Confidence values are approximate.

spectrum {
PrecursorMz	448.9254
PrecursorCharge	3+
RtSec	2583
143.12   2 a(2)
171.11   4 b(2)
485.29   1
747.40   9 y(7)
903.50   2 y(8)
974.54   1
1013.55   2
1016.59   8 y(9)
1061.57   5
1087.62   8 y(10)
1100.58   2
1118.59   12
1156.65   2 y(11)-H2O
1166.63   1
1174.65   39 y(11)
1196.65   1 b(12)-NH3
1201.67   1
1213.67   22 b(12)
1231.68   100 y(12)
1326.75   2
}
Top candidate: LGSALRPSTSRSL
Confidence: 99%
Lower-ranked matches: none found
Precursor error: +1.7 ppm
Share of listed intensity explained: 88%
Measured neutral mass: 1343.754 Da

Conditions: The specimen is from Homo sapiens. Experimental condition: extract: MHC class I immunoprecipitated peptides. Undigested sample; no protease applied. The measurements were made on orbitrap.